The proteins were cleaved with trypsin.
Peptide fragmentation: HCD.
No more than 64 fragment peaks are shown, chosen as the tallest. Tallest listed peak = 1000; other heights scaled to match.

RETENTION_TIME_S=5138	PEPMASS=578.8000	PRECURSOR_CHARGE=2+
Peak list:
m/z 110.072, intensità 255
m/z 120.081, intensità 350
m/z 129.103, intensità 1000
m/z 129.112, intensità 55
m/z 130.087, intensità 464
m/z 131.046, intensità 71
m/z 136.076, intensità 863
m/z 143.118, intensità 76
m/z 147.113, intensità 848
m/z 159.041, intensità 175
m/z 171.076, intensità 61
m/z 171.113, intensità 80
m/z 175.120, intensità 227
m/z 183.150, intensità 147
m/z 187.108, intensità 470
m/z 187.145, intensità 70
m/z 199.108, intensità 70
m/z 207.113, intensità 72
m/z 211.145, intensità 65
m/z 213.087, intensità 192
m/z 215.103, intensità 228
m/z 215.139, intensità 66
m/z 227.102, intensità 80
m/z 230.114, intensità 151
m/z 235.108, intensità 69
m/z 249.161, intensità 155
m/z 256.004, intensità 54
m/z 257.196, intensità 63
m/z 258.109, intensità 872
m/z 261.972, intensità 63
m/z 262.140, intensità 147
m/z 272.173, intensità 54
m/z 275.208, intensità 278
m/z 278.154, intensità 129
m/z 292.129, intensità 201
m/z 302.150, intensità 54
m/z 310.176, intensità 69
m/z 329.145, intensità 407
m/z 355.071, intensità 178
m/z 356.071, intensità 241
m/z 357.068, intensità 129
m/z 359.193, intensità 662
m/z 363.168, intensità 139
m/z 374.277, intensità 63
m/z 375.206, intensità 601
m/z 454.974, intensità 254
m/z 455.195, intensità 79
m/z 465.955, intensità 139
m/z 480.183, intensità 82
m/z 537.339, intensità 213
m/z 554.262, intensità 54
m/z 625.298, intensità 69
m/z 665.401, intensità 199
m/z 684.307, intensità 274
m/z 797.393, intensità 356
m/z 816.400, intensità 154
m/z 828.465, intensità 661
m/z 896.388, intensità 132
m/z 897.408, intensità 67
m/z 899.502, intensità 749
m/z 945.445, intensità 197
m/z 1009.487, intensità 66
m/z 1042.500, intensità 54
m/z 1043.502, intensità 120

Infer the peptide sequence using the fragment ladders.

With m/z 578.8000 and charge 2+, the precursor has a neutral mass of 1155.585 Da.

Starting from water plus a proton (19.018), the y series reads from the C-terminus:
y1 147.113: +128.095 = K
y2 275.208: +128.095 = K
y3 374.277: +99.069 = V
y4 537.339: +163.062 = Y
y5 665.401: +128.062 = Q
y6 828.465: +163.064 = Y
y7 899.502: +71.037 = A
MH+ exceeds the last y ion by 257.09, corresponding to maybe C(+57.02) + P, or E + Q; order not shown

b fragments, read from the N-terminus, starting with one proton (1.007):
b1 159.041: +158.034 = D with the terminal +43.01
b2 258.109: +99.068 = V
b3 329.145: +71.036 = A

Matched to [Carbamyl]-DVAYQYVKK, 1155.592 Da calc.

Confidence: fairly high
Assigned peaks: y1-H2O at 129.10 | y1-NH3 at 130.09 | a1 at 131.05 | imm Y at 136.08 | int. VA-CO at 143.12 | y1 at 147.11 | b1 at 159.04 | int. VA at 171.11 | int. AY-CO at 207.11 | a2 at 230.11 | int. AY at 235.11 | y2-H2O at 257.20 | b2 at 258.11 | y2 at 275.21 | int. YQ at 292.13 | b3 at 329.15 | int. AYQ at 363.17 | y3 at 374.28 | int. YQY at 455.20 | y4 at 537.34 | int. YQYV at 554.26 | y5 at 665.40 | y6 at 828.47 | y7 at 899.50